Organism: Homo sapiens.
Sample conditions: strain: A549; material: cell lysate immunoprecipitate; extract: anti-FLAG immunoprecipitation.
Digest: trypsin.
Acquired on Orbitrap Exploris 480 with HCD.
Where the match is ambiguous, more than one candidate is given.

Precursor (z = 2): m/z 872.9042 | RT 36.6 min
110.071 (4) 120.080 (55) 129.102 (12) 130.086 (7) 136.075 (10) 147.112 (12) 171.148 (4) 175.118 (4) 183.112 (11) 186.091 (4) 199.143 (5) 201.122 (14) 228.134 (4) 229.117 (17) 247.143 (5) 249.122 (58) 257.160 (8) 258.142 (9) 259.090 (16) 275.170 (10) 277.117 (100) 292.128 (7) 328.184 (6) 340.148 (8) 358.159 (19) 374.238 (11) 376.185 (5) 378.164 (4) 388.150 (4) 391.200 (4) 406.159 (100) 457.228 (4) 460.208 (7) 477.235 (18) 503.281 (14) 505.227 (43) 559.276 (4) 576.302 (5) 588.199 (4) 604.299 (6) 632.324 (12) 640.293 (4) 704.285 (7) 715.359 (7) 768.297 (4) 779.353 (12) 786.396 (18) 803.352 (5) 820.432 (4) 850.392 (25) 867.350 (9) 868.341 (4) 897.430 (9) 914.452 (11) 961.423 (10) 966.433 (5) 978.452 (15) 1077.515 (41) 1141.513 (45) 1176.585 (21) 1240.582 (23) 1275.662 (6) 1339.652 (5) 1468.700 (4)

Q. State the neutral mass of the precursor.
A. In daltons, 1743.794, from (m/z − 1.00728) × 2.

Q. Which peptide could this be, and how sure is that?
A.
  FEEVVYQAM(ox)EEVQK, 99%

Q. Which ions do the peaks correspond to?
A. 120.080 is imm. F, 129.102 is y(1)-18, 130.086 is y(1)-17, 136.075 is imm. Y, 147.112 is y(1), 171.148 is internal VV-28, 199.143 is internal VV, 201.122 is internal EV-28, 228.134 is internal VQ, 229.117 is internal EV, 249.122 is a(2), 257.160 is y(2)-18, 258.142 is y(2)-17, 259.090 is internal EE, 275.170 is y(2), 277.117 is b(2), 292.128 is internal YQ, 328.184 is internal EVV, 340.148 is internal EEV-18, 358.159 is internal EEV, 374.238 is y(3), 378.164 is a(3), 388.150 is b(3)-18, 406.159 is b(3), 457.228 is internal EEVV, 477.235 is a(4), 503.281 is y(4), 505.227 is b(4), 576.302 is a(5), 604.299 is b(5), 632.324 is y(5), 715.359 is y(6)-64, 779.353 is y(6), 786.396 is y(7)-64, 850.392 is y(7), 914.452 is y(8)-64, 961.423 is y(8)-17, 978.452 is y(8), 1077.515 is y(9)-64, 1141.513 is y(9), 1176.585 is y(10)-64, 1240.582 is y(10), 1339.652 is y(11), 1468.700 is y(12)